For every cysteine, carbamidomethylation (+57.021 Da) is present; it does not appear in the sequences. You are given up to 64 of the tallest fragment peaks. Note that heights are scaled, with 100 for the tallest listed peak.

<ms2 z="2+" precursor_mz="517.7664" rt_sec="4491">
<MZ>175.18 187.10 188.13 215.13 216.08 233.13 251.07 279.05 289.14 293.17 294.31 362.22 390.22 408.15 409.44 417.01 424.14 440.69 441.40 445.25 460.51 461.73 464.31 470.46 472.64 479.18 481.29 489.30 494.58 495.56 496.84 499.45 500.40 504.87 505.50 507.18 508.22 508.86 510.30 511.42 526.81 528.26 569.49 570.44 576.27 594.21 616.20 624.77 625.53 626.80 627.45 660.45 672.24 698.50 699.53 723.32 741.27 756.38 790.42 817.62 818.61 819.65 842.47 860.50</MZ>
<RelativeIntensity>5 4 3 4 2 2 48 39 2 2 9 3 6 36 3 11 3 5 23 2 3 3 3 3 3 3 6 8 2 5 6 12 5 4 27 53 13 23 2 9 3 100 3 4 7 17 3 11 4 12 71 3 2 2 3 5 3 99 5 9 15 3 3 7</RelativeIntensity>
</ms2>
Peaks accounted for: 294.31 y2 +LR[Label:13C(6)], 441.40 y3 +F, 528.26 y4 +S, 627.45 y5 +V, 756.38 y6 +E, 279.05 b2 +DY, 408.15 b3 +E, 507.18 b4 +V, 594.21 b5 +S, 741.27 b6 +F, 510.30 y4-H2O, 576.27 b5-H2O, 723.32 b6-H2O, 251.07 a2, 479.18 a4, 508.86 parent-H2O++, 508.22 b4 13C
Best match: DYEVSFLR[Label:13C(6)] - high, 99%
Calculated mass: 1033.5176 Da; Error: +0.6 ppm; Protein match: rRNA processing protein RCL1 (RCL1, Q08096); Precursor neutral mass: 1033.518 Da; Stretches of unproven order: D1-Y2, L7-R8

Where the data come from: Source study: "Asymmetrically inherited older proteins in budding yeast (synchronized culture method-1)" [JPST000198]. The sample comes from Saccharomyces cerevisiae. Sample conditions: material: daughter cells; treatment: alpha-factor synchronization; time: one cell cycle after G1 release; fraction: fraction 2. Digestion of the proteins employed trypsin. Instrument used: LTQ Orbitrap. Fragment masses are of low resolution, good to about 0.5 m/z.